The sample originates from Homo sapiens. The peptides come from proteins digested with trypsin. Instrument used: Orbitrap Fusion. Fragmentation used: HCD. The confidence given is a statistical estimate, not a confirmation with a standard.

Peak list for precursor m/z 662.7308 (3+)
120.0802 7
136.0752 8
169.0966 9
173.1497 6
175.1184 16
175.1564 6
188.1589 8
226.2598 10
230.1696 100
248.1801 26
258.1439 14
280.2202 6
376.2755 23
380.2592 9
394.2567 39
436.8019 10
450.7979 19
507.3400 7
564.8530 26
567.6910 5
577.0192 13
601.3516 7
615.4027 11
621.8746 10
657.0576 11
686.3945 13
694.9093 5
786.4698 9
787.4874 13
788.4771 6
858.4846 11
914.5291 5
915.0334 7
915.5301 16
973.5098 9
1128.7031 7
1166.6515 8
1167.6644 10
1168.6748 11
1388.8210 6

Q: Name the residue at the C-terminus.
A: A, that is, alanine.

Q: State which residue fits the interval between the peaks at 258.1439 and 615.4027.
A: The gap comes to 357.2588. The residue that fits is lysine (K) with a TMT 6/10/11-plex tag, residue mass 357.2579.

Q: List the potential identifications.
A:
- [+229.1629]-K[+229.1629]AELLDNEK[+229.1629]PAA, 0.99

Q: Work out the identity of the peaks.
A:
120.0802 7 ?
136.0752 8 ?
169.0966 9 ?
173.1497 6 ?
175.1184 16 ?
175.1564 6 ?
188.1589 8 ?
226.2598 10 ?
230.1696 100 whole tag
248.1801 26 ?
258.1439 14 y3
280.2202 6 ?
376.2755 23 ?
380.2592 9 ?
394.2567 39 b3++
436.8019 10 ?
450.7979 19 b4++
507.3400 7 b5++
564.8530 26 b6++
567.6910 5 ?
577.0192 13 ?
601.3516 7 NEK[+229.1629] internal
615.4027 11 y4
621.8746 10 b7++
657.0576 11 precursor-NH3+++
686.3945 13 b8++
694.9093 5 ?
786.4698 9 ?
787.4874 13 ?
788.4771 6 ?
858.4846 11 y6
914.5291 5 ?
915.0334 7 ?
915.5301 16 ?
973.5098 9 y7
1128.7031 7 b6
1166.6515 8 ?
1167.6644 10 ?
1168.6748 11 ?
1388.8210 6 ?

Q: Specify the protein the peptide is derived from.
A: Calcyclin-binding protein (CACYBP, Q9HB71), residues 51 to 62.

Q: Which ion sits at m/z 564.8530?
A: m/z 564.8530 is due to b6++, that is, the first 6 residues (KAELLD), charge 2+.

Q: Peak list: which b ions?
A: b3, b4, b5, b6, b7 and b8.